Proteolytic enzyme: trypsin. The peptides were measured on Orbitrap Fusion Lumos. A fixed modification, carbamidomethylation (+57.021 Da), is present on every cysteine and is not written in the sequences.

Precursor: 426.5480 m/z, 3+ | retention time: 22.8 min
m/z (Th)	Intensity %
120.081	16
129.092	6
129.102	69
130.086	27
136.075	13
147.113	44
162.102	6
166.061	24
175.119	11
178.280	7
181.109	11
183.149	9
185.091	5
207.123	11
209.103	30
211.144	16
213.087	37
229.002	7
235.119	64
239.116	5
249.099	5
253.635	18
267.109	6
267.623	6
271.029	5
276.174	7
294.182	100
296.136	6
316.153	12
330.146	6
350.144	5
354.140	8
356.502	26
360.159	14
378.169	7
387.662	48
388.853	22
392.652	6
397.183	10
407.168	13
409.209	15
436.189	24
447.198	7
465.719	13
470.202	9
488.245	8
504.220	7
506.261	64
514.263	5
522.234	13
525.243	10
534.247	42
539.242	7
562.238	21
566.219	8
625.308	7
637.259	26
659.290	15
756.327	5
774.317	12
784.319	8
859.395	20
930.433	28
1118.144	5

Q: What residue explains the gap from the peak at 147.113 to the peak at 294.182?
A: Subtraction gives 147.069, which matches the residue mass of phenylalanine (F) (147.068).

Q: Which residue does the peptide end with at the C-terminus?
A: Lysine (K).

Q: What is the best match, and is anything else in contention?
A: IPHASEHPDFK - 99%

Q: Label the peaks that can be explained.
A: 120.081 imm. F, 129.102 y1-H2O+, 130.086 y1-NH3+, 147.113 y1+, 183.149 a2+, 211.144 b2+, 294.182 y2+, 296.136 int HAS, 350.144 int HPD, 354.140 int SEH, 356.502 y9+++, 378.169 y6-NH3++, 388.853 y10+++, 409.209 y3+, 465.719 y8++, 506.261 y4+, 522.234 int PHASE, 525.243 y9-H2O++, 534.247 y9++, 625.308 y5-H2O+, 659.290 int PHASEH, 859.395 y7+, 930.433 y8+